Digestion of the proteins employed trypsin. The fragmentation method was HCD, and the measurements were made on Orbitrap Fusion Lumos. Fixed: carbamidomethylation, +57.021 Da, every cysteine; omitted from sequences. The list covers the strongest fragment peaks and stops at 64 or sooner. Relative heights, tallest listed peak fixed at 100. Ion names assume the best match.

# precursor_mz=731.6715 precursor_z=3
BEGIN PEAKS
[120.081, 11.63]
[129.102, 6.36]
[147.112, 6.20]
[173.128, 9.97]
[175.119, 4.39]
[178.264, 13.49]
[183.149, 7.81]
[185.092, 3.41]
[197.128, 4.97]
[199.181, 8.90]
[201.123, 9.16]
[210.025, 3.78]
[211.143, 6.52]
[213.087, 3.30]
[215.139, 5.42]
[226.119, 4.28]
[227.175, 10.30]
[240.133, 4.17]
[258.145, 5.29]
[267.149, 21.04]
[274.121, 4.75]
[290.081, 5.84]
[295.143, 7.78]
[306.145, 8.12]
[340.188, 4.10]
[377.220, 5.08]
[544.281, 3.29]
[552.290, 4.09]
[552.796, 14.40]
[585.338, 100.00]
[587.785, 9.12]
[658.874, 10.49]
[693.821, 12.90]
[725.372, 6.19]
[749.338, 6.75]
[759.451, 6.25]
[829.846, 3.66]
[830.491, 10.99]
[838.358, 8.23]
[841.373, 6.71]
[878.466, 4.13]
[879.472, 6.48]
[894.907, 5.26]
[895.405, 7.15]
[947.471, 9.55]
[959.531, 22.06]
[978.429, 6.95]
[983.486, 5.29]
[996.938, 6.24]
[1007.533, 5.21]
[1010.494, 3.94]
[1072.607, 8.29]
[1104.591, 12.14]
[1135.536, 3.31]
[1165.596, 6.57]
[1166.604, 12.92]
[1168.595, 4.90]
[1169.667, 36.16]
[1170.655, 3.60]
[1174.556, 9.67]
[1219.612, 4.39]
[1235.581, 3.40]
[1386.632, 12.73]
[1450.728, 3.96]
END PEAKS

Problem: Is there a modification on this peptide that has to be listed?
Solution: No modifications to list.

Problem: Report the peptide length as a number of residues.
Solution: It has 19 residues.

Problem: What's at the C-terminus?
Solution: Residue: lysine (K).

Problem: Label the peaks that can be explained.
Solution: y1 +K 147.112; y7 841.373; y8 +H 978.429; y10 +PV 1174.556; y10(2+) 587.785; y12 +PD 1386.632; y12(2+) 693.821; y14(2+) +CE 838.358; y15(2+) +L 894.907; y17(2+) +GF 996.938; b2 +VT 201.123; b3 +G 258.145; y1-18 129.102; y13-18(2+) 749.338; y14-17(2+) 829.846; b3-18 240.133; a2 173.128; internal-TGF 306.145; Imm-F 120.081; y15(2+) 13C 895.405

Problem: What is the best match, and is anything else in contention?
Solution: VTGFLCEPDPVHFSEAMEK
Confidence: near certain

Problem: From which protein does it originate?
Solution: Alpha-1,3/1,6-mannosyltransferase ALG2 (Alg2, Q9DBE8), residues 357 to 375.

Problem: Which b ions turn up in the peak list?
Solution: b2 and b3.

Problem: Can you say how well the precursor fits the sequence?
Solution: The computed m/z is 731.6712; the error is therefore +0.4 ppm.